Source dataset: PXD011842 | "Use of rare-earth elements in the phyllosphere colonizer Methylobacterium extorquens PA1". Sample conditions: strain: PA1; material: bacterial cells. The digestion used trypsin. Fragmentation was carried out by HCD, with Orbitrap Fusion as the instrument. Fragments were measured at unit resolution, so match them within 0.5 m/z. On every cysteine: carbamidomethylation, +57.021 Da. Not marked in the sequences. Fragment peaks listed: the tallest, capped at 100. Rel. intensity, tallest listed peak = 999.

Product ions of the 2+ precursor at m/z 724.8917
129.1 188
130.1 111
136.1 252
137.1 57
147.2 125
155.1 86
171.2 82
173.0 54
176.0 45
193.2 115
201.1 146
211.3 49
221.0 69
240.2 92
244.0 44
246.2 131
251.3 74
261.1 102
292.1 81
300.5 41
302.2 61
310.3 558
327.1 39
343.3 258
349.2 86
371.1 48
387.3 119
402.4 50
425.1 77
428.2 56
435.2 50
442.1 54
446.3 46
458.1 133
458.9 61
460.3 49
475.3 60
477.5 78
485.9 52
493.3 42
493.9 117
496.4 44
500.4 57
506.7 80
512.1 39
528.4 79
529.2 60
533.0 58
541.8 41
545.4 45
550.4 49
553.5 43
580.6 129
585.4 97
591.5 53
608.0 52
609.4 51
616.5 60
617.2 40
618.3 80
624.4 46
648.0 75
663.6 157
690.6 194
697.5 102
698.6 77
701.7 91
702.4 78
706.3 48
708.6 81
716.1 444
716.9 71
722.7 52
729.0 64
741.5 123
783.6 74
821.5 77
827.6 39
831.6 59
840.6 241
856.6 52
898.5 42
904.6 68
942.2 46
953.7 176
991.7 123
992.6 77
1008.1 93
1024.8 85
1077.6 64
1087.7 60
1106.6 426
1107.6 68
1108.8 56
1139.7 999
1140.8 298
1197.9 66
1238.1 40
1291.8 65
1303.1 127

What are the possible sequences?
LREEAAAVLADYK [99%]

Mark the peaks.
y1-H2O (129.1) | imm(Y) (136.1) | y1 (147.2) | y2 (310.3) | y4 (496.4) | a4 (500.4) | b4 (528.4) | y5-H2O (591.5) | y5 (609.4) | y6 (708.6) | precursor-H2O 2+ (716.1) | b7 (741.5) | b8 (840.6) | y9-NH3 (904.6) | b9 (953.7) | b10 (1024.8) | b11 (1139.7) | b11 iso1 (1140.8)